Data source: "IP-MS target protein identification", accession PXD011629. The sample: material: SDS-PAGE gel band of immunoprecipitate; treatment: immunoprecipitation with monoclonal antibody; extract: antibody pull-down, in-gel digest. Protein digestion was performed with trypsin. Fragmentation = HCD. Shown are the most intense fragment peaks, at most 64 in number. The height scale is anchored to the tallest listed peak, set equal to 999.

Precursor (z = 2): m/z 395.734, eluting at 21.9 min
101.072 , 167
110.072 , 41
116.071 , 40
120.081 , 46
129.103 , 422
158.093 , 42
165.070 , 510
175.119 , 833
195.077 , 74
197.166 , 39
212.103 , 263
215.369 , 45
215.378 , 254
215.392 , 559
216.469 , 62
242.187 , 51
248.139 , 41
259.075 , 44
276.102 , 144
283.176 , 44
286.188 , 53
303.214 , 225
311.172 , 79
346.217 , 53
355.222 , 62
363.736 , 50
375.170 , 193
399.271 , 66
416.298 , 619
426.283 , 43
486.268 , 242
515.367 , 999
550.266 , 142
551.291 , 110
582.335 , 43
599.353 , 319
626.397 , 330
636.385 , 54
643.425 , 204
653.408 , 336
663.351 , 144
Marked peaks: 158.093 = y1-NH3, 175.119 = y1, 276.102 = b3, 286.188 = y2-NH3, 303.214 = y2, 375.170 = b4, 399.271 = y3-NH3, 416.298 = y3, 515.367 = y4
Interpretation: MSGVLKR
Match probability: 85%
Elemental formula: C33H63N11O9S